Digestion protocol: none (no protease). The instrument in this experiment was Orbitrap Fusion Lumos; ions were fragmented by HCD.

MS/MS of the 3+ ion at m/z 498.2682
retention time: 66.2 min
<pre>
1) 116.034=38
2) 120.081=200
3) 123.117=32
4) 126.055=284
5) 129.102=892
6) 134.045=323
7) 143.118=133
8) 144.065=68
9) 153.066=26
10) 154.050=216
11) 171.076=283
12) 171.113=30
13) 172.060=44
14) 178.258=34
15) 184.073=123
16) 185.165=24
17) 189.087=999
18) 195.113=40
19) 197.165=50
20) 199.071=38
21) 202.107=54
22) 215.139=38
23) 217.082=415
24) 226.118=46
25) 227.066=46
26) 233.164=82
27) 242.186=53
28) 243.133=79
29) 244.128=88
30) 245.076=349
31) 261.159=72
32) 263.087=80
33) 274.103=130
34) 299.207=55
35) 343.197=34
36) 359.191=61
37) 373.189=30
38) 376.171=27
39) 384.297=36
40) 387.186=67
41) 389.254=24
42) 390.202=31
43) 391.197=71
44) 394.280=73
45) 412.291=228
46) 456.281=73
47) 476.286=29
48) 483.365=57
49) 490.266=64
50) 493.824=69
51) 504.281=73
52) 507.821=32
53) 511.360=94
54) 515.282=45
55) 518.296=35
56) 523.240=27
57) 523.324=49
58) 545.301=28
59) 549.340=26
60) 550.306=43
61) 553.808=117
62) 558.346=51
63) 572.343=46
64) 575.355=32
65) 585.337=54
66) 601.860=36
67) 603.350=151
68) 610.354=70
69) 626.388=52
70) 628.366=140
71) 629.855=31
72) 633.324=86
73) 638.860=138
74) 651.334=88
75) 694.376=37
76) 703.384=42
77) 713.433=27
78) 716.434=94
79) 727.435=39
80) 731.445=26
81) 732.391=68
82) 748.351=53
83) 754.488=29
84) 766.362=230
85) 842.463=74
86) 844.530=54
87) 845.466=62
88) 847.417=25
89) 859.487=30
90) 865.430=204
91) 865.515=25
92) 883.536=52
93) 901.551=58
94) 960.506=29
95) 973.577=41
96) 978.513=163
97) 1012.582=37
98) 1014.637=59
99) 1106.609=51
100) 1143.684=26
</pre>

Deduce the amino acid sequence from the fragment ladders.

The precursor ion (m/z 498.2682, charge 3+) has a neutral mass of 1491.783 Da.

y series, C-terminal end first, starting from the mass of water plus a proton (19.018):
y1 134.045: +115.027 = D
y2 263.087: +129.042 = E
y3 376.171: +113.084 = L/I
y4 523.240: +147.069 = F
y5 651.334: +128.094 = K
y6 766.362: +115.028 = D
y7 865.430: +99.068 = V
y8 978.513: +113.083 = L/I
y9 1106.609: +128.096 = K
MH+ minus the last y ion: 386.18 = an unread stretch

The b series is read from the N-terminus and starts from a proton (1.007):
b2 217.082: +216.075 = a gap, perhaps C + L/I, or D + T, or E + S
b3 274.103: +57.021 = G
b4 387.186: +113.083 = L/I
b5 515.282: +128.096 = K
b6 628.366: +113.084 = L/I
b7 727.435: +99.069 = V
b8 842.463: +115.028 = D

These singly charged ions give only part of the sequence: (216.075 Da)GLKLVDKFLED. L is written for L/I.

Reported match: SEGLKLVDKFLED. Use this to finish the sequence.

216.075 = SE (calculated 216.075)
Its calculated mass is 1491.782 Da, and the precursor gives 1491.783.

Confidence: secure
Fragment ions: [(116.034, "y1-18"), (120.081, "Imm-F"), (134.045, "y1"), (143.118, "internal-GL-28"), (171.113, "internal-GL"), (189.087, "a2"), (199.071, "b2-18"), (215.139, "internal-LE-28"), (217.082, "b2"), (233.164, "internal-FL-28"), (242.186, "internal-LK"), (243.133, "internal-LE"), (244.128, "internal-DK"), (245.076, "y2-18"), (261.159, "internal-FL"), (263.087, "y2"), (274.103, "b3"), (299.207, "internal-GLK"), (343.197, "internal-VDK"), (359.191, "a4"), (376.171, "y3"), (387.186, "b4"), (389.254, "internal-KFL"), (390.202, "internal-FLE"), (391.197, "internal-DKF"), (412.291, "internal-GLKL"), (456.281, "internal-KLVD"), (490.266, "internal-VDKF"), (504.281, "internal-DKFL"), (515.282, "b5"), (518.296, "internal-KFLE"), (523.240, "y4"), (550.306, "b10-18^2"), (553.808, "y9^2"), (610.354, "y10^2"), (628.366, "b6"), (629.855, "y11-18^2"), (633.324, "y5-18"), (638.860, "y11^2"), (651.334, "y5"), (694.376, "y12-18^2"), (703.384, "y12^2"), (727.435, "b7"), (748.351, "y6-18"), (766.362, "y6"), (842.463, "b8"), (847.417, "y7-18"), (865.430, "y7"), (960.506, "y8-18"), (978.513, "y8"), (1106.609, "y9")]